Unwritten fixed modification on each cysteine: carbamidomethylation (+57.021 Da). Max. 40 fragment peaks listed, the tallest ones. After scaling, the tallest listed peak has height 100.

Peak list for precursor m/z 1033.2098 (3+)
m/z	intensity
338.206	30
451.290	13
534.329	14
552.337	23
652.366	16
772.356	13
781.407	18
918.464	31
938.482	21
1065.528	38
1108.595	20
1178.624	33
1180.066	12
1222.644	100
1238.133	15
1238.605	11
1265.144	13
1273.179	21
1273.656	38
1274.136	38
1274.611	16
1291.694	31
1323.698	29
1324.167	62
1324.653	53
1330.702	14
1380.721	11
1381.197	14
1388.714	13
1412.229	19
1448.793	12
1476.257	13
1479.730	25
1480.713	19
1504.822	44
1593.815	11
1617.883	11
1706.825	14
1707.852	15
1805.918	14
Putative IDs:
  [-17.0265]-QLLLTADDRVNPCIGGVILFHETLYEK [90%]
Molecular formula: C140H221N35O42S
Mass error: +3.9 ppm
Explained intensity: 46%
Taxon: Mus musculus
Observed mass: 3096.608 Da
Stretches of unproven order: Q1-L3, D7-V10, P12-C13, I14-G15, I18-T23, L24-E26
Annotation:
338.206: b3
451.290: b4
534.329: b5-H2O
552.337: b5
938.482: y16(2+)
1108.595: b10
1222.644: b11
1238.133: y21(2+)
1265.144: b23-NH3(2+)
1273.656: b23(2+)
1324.167: y23(2+)
1380.721: y24(2+)
1448.793: y12
1476.257: b26(2+)
1479.730: b13
1706.825: b16
1805.918: b17

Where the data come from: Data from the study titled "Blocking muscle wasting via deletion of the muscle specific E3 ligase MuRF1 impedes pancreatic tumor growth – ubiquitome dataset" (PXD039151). Sample from Mus musculus. Sample conditions: material: tibialis anterior muscle (pooled); extract: diGly (K-ε-GG) ubiquitin remnant peptide enrichment. The peptides result from digestion with trypsin. Fragmentation by HCD; spectra measured on Orbitrap Fusion Lumos.